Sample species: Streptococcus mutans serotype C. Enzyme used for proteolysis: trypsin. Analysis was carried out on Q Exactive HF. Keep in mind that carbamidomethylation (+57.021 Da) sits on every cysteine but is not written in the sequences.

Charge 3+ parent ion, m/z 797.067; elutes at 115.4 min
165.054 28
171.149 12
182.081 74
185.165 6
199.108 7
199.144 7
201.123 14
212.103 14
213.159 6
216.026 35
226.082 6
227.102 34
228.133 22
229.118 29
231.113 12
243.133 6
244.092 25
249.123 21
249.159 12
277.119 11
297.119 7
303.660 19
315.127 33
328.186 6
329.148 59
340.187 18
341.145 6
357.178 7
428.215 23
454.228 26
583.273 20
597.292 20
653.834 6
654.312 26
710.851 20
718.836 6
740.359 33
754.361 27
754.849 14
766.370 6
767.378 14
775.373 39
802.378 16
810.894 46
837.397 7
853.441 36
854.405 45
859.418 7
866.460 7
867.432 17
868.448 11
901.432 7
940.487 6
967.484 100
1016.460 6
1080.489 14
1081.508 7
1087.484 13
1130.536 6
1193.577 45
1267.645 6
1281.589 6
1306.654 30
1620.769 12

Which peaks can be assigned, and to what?
y1 +Y at 182.081 | y2 +F at 329.148 | b3 +LPE at 340.187 | b6 +RDE at 740.359 | b7 +I at 853.441 | b8 +N at 967.484 | b10 +PE at 1193.577 | b10(2+) at 597.292 | b11 +I at 1306.654 | b11(2+) at 653.834 | b12(2+) +N at 710.851 | b13(2+) +E at 775.373 | b14 +A at 1620.769 | b14(2+) at 810.894 | b15(2+) +L at 867.432 | y18-17(2+) at 1081.508 | b13-18(2+) at 766.370 | b14-17(2+) at 802.378 | int VV-28 at 171.149 | int LV-28 at 185.165 | int PE-28 at 199.108 | int VV at 199.144 | int VE-28 at 201.123 | int NP at 212.103 | int LV at 213.159 | int NE-18 at 226.082 | int PE at 227.102 | int IN at 228.133 | int VE at 229.118 | int EI at 243.133 | int NE at 244.092 | int EF-28 at 249.123 | int EF at 277.119 | int NEA-18 at 297.119 | int NEA at 315.127 | int VVE at 328.186 | int NPE at 341.145 | int EIN at 357.178 | int INEA at 428.215 | int EINP at 454.228 | int PEINE at 583.273 | int PEINEA at 654.312

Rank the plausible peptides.
LPERDEINPEINEALVVEFY
Posterior probability: 0.99

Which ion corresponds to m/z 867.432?
The m/z 867.432 peak is b15(2+), meaning the first 15 residues (LPERDEINPEINEAL), charge 2+.

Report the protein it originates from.
Small ribosomal subunit protein uS4 (rpsD, P59133), residues 180 to 199.